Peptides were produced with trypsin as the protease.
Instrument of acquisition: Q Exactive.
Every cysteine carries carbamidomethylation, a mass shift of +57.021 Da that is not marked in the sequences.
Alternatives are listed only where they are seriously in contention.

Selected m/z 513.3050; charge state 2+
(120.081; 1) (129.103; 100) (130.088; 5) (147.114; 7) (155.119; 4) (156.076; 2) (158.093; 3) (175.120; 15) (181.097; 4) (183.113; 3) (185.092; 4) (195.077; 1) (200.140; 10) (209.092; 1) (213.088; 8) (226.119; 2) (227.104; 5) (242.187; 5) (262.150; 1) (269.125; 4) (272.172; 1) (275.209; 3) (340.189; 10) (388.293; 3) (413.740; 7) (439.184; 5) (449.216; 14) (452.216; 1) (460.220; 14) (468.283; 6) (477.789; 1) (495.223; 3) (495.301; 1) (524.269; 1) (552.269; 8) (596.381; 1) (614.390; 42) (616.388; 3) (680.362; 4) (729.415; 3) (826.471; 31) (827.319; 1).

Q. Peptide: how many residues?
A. 9 residues.

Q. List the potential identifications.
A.
1. AKPDPELKK	0.99

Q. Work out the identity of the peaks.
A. y1-H2O 129.103 | y1-NH3 130.088 | y1 147.114 | b2-NH3 183.113 | b2 200.140 | y2 275.209 | int PEL 340.189 | y3 388.293 | y7^2 413.740 | int PDPE 439.184 | int PELK 468.283 | y8^2 477.789 | int PDPEL 552.269 | y5-H2O 596.381 | y5 614.390 | int PDPELK 680.362 | y6 729.415 | y7 826.471

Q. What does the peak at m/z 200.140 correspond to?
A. The ion b2 accounts for m/z 200.140: the first 2 residues (AK), charge 1+.

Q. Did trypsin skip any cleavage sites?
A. 1, on the C-terminal side of K8.

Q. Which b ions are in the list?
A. b2.